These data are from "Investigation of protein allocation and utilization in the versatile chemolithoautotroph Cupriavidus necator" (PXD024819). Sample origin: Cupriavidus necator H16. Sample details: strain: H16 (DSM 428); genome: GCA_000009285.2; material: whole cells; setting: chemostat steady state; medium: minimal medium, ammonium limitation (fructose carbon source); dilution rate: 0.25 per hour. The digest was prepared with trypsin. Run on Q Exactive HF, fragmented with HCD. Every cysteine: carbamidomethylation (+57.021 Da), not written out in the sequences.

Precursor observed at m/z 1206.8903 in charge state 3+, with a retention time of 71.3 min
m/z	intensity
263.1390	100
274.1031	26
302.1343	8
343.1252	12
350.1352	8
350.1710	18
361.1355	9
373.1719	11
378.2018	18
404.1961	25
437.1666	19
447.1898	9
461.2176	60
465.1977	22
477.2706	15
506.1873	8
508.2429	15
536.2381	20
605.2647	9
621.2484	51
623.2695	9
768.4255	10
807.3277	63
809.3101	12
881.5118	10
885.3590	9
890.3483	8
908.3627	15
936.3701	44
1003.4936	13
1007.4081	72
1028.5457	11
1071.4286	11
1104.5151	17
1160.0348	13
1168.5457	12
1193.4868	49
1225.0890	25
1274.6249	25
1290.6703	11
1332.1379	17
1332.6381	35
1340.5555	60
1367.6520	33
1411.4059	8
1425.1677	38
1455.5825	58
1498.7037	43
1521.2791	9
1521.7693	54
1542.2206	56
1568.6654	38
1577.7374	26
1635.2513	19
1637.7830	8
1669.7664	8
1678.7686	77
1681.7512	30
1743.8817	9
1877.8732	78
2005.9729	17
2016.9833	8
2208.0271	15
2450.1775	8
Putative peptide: YVSDASFDADVLQSDKPVLLDFWAEWCGPCK 0.99
Modified residues: only the fixed ones
Molecular formula: C164H236N38O51S2
Theoretical neutral mass: 3617.6483 Da
Cleavages seen: 25 of 30
Ions assigned:
- b2+, 263.14
- int(SDA), 274.10
- int(VSD), 302.13
- int(SFD), 350.14
- b3+, 350.17
- int(SDAS), 361.14
- int(VSDA), 373.17
- y3+, 404.20
- b4-H2O+, 447.19
- y4+, 461.22
- b4+, 465.20
- a5+, 508.24
- b5+, 536.24
- y5+, 621.25
- b6+, 623.27
- y6+, 807.33
- b8+, 885.36
- y7+, 936.37
- y16++, 1003.49
- y8+, 1007.41
- b10+, 1071.43
- y18++, 1104.52
- y19-NH3++, 1160.03
- y19++, 1168.55
- y9+, 1193.49
- y20++, 1225.09
- y21++, 1274.62
- y22++, 1332.14
- y22++ 13C, 1332.64
- y10+, 1340.56
- y23++, 1367.65
- y24++, 1425.17
- y11+, 1455.58
- y25++, 1498.70
- y26++, 1542.22
- y12+, 1568.67
- y27++, 1577.74
- y28++, 1635.25
- y29-H2O++, 1669.77
- y29++, 1678.77
- y13+, 1681.75
- y15+, 1877.87
- y16+, 2005.97
- y18+, 2208.03